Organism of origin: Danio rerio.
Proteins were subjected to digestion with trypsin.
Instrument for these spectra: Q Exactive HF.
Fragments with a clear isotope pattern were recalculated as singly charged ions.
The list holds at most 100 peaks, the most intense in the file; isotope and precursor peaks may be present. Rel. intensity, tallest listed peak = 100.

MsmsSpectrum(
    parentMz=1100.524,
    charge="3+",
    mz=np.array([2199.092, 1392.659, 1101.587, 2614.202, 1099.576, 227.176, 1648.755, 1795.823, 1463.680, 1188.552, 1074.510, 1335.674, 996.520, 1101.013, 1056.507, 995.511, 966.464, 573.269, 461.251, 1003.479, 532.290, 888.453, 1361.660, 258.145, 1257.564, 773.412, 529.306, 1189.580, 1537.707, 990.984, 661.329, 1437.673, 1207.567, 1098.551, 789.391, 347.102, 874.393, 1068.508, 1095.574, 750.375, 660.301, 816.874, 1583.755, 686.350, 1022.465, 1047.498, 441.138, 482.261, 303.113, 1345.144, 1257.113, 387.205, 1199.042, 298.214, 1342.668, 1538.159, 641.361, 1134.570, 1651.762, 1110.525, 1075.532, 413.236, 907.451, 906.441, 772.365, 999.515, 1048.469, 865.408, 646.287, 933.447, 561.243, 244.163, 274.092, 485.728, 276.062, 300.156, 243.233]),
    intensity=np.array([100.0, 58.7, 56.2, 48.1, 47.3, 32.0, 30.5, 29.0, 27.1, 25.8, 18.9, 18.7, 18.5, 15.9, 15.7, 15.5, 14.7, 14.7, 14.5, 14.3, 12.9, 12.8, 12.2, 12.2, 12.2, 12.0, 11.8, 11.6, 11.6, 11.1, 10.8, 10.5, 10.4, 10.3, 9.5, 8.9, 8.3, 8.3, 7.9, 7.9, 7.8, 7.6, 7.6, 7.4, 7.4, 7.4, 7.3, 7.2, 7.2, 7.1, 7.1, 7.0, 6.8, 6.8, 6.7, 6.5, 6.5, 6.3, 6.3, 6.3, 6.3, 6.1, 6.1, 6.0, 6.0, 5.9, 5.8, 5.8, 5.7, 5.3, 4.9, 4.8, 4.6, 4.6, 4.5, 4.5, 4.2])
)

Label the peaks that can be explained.
461.25 -> y3 +WQK; 532.29 -> y4 +A; 661.33 -> y5 +E; 789.39 -> y6 +Q; 888.45 -> y7 +V; 1003.48 -> y8 +D; 1074.51 -> y9 +A; 1392.66 -> y12 +GFN; 1463.68 -> y13 +A; 1648.76 -> y15 +GQ; 1795.82 -> y16 +F; 990.98 -> y17(2+) +K(+57.02); 1207.57 -> y21(2+); 1257.11 -> y22(2+) +V; 2614.20 -> y23 +T; 227.18 -> b2 +LL; 298.21 -> b3 +A; 413.24 -> b4 +D; 573.27 -> b5 +C(+57.02); 686.35 -> b6 +I; 1188.55 -> b11; 1056.51 -> b19(2+); 258.15 -> y2-NH3; 772.37 -> y6-NH3; 1199.04 -> y21-NH3(2+); 1047.50 -> b19-H2O(2+); 276.06 -> DC(+57.02) internal; 300.16 -> LAD internal; 303.11 -> C(+57.02)AA internal; 347.10 -> ADC(+57.02) internal

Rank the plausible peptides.
LLADC(+57.02)ITVC(+57.02)AAMK(+57.02)FGQAGFNADVQEAWQK
Est. probability: 85%
Could also be: n/a

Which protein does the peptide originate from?
Hemoglobin subunit beta-1 (ba1, Q90486), residues 106 to 134.